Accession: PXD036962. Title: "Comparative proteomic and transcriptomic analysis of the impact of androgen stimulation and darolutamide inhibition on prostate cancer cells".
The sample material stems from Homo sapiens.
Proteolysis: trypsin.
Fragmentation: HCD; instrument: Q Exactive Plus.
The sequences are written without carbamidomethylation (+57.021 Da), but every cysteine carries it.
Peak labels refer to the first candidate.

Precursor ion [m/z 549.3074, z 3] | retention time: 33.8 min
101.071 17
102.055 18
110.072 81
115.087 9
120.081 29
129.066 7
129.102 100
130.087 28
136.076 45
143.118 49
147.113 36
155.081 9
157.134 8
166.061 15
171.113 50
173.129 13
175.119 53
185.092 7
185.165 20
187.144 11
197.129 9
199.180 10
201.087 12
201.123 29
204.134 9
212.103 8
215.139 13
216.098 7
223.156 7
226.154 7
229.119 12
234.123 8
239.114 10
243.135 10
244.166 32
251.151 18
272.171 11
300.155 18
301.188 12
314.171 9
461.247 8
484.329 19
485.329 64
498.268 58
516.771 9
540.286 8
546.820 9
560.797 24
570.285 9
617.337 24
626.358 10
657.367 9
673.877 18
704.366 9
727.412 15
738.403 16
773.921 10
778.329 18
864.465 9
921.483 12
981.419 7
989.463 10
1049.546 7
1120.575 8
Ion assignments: [(110.07, "imm H"), (498.27, "y4"), (175.12, "y1"), (171.11, "b2"), (143.12, "a2"), (617.34, "y11++"), (560.80, "y10++"), (673.88, "y12++"), (102.06, "imm E"), (300.16, "b3"), (101.07, "imm Q"), (738.40, "y13++"), (727.41, "y6"), (921.48, "y8"), (626.36, "y5"), (773.92, "y14++"), (516.77, "y9-NH3++"), (864.47, "y7"), (314.17, "AEL internal"), (461.25, "y8++"), (1120.58, "y10"), (1049.55, "y9")]
Assignment: VAELLAQGHTKPPER
Match probability: 99%
Precursor mass error: +3.4 ppm
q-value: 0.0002
Protein match: F-box/WD repeat-containing protein 5 (FBXW5, Q969U6)
Location: 327-341
Taxon: Homo sapiens
Measured neutral mass: 1644.900 Da
Order taken from the database: P12-E14